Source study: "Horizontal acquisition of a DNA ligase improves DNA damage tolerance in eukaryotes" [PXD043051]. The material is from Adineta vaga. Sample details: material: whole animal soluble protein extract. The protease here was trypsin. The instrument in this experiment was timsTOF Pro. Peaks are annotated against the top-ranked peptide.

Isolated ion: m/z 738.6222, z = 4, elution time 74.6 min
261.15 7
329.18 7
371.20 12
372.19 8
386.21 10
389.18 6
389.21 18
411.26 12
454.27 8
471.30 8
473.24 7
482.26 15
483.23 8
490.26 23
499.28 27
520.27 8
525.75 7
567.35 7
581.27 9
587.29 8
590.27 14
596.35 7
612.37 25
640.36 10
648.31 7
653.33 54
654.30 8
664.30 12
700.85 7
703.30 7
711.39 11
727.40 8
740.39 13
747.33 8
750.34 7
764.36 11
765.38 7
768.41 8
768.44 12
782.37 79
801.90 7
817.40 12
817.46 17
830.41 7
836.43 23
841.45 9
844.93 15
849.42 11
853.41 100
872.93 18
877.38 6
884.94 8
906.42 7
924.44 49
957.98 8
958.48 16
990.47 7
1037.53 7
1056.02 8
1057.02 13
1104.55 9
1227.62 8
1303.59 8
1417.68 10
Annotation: y3 = 389.21, y4 = 490.26, y5 = 653.33, y6 = 782.37, y7 = 853.41, y8 = 924.44, b10 = 1037.53, b18^2 = 957.98, y3-H2O = 371.20, y3-NH3 = 372.19, y4-NH3 = 473.24, y6-H2O = 764.36, b16-NH3^2 = 849.42, b17-NH3^2 = 884.94, b18^2 13C = 958.48
Hits:
1. AIANLIDS[Formyl]PNIEHALNAEIAAEYTQNK 0.25
2. [Formyl]-AIANLIDSPNIEHALNAEIAAEYTQNK 0.10
3. anything else 0.65
The fragments leave the site open.
Precursor neutral mass: 2950.460 Da